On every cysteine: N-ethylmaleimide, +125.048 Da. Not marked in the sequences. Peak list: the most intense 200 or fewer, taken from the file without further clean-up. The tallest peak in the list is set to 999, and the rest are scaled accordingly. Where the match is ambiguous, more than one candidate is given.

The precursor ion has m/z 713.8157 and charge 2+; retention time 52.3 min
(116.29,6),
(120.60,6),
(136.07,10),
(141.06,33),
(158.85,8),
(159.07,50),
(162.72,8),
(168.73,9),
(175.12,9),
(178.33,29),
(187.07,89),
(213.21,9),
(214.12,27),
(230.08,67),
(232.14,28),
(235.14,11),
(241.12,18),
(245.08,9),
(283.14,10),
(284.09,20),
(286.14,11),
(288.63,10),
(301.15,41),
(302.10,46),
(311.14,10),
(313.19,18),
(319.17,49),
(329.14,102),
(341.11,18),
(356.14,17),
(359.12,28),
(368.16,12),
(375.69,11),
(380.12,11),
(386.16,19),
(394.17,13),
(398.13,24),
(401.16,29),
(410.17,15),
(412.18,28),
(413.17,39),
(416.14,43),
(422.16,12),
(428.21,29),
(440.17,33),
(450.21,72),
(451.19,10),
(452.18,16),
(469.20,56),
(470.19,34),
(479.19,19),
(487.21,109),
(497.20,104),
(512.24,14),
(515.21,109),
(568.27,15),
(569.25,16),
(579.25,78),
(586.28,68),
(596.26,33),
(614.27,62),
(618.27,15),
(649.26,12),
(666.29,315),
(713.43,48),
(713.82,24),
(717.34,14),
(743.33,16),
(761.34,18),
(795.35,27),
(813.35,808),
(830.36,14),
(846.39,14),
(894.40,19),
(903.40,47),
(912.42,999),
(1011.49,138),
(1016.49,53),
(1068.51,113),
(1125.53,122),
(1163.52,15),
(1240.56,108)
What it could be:
  GEDGGVVFSEMSGR [high, 99%]
Modified residues: none
Error: -1.8 ppm
Cleavages seen: 12 of 13
Precursor neutral mass: 1425.617 Da
Matched peaks:
  912.42 y8
  813.35 y7
  666.29 y6
  1011.49 y9
  1125.53 y11
  1068.51 y10
  515.21 b6
  487.21 a6
  1240.56 y12
  497.20 b6-H2O
  329.14 internal DGGV
  187.07 b2
  579.25 y5
  450.21 y4
  586.28 a7
  230.08 internal DGG
  614.27 b7
  159.07 a2
  319.17 y3
  302.10 b3
  416.14 b5
  596.26 b7-H2O
  359.12 b4
  232.14 y2
  795.35 y7-H2O
  214.12 internal GGV
  398.13 b5-H2O
  713.82 prec(2+)
  284.09 b3-H2O
  894.40 y8-H2O
  313.19 internal GGVV
  341.11 b4-H2O
  761.34 b8
  743.33 b8-H2O
  830.36 b9-H2O
  649.26 y6-NH3
  175.12 y1

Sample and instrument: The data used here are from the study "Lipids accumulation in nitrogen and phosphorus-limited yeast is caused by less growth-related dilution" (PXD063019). Species in the dataset: Yarrowia lipolytica and Rhodotorula toruloides. The protein sample was treated with trypsin for digestion. Ions fragmented via HCD.